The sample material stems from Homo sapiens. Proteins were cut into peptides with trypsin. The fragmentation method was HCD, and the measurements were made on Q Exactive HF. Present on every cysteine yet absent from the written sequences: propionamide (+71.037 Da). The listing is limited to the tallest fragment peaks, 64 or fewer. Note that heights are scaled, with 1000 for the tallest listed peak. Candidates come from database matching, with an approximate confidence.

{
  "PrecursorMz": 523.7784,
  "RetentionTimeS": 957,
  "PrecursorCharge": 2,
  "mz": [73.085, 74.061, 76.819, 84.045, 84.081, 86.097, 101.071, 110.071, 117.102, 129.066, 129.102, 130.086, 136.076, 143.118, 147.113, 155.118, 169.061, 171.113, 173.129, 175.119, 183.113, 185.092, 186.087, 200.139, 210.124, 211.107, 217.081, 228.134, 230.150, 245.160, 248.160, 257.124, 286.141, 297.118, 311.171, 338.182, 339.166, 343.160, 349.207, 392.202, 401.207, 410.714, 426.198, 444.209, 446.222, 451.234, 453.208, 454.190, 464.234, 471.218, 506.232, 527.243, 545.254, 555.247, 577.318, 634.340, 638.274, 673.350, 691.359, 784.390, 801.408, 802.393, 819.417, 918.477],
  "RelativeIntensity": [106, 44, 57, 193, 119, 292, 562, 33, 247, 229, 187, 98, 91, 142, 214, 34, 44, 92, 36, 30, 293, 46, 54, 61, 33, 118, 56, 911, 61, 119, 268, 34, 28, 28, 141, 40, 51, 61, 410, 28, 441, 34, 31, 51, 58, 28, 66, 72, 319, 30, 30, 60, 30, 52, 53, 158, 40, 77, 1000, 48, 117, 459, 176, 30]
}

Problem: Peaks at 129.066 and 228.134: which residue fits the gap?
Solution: A difference of 99.068 is observed; it matches valine (V), residue mass 99.068.

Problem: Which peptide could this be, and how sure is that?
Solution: GAVQGGLDTTK
Match confidence: confident

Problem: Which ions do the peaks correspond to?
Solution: 147.113 y1, 248.160 y2, 349.207 y3, 464.234 y4, 577.318 y5, 634.340 y6, 691.359 y7, 819.417 y8, 129.066 b2, 228.134 b3, 129.102 y1-18, 130.086 y1-17, 230.150 y2-18, 446.222 y4-18, 673.350 y7-18, 801.408 y8-18, 802.393 y8-17, 401.207 y8-18^2, 451.234 y9-17^2, 210.124 b3-18, 338.182 b4-18, 339.166 b4-17, 453.208 b6-17, 101.071 a2, 200.139 a3, 143.118 int(AV-28), 171.113 int(AV), 186.087 int(QG), 217.081 int(DT), 286.141 int(GLD), 343.160 int(GGLD), 74.061 imm. T, 84.045 imm. Q-17, 84.081 imm. K-17, 86.097 imm. L/I